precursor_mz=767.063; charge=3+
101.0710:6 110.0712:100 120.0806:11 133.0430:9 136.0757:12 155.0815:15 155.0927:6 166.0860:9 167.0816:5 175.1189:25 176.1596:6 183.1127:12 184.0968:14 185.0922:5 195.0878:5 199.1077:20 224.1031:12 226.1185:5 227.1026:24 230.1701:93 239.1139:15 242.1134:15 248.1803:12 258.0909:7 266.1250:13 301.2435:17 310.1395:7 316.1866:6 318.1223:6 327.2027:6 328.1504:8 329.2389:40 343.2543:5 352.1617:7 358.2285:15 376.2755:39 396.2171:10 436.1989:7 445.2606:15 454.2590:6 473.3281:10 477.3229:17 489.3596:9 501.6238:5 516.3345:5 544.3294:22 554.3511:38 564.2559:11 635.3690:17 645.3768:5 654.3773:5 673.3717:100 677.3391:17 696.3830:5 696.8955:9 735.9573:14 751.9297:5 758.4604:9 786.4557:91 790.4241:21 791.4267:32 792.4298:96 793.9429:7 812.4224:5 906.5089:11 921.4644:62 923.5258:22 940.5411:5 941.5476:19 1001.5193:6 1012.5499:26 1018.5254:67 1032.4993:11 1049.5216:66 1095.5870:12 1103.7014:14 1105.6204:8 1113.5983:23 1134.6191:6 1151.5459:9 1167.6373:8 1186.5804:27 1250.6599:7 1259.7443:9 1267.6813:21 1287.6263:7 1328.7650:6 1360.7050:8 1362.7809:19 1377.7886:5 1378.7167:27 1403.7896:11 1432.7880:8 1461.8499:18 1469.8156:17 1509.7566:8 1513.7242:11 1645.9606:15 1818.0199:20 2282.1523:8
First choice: (tmt)-QSVELPETHQMLLQTC(cam)R (99%)
PTMs: a TMT 6/10/11-plex tag on the N-terminus and carbamidomethylation on C16
Formula: C94[13C]4H164N27[15N]O31S2
Matched intensity: 47%
Bond coverage: 14 of 16
Protein's organism: Homo sapiens
Measured neutral mass: 2298.167 Da
Order not shown by the fragments: P6-E7, T15-C16
Explained peaks:
673.37 → b4+
110.07 → imm. H
230.17 → cleaved tag
786.46 → b5+
1049.52 → y8+
921.46 → y7+
1378.72 → b10+
1186.58 → y9+
1012.55 → b7+
175.12 → y1+
1113.60 → b8+
544.33 → b3+
790.42 → y6+
677.34 → y5+
358.23 → b1+
445.26 → b2+
1095.59 → b8-H2O+
1513.72 → y12+
564.26 → y4+
1032.50 → y8-NH3+
133.04 → imm. C(cam)
758.46 → a5+
328.15 → internal PET
1360.71 → b10-H2O+
1509.76 → b11+
436.20 → y3+
1250.66 → b9+
310.14 → internal PET-H2O
1287.63 → y10+
101.07 → imm. Q
318.12 → y2-NH3+
516.33 → a3+
645.38 → a4+

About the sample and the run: Material from Homo sapiens was analysed. Proteolysis: trypsin. The instrument used was Q Exactive HF-X. Where isotope peaks gave a fragment's charge, it was converted to its singly charged m/z.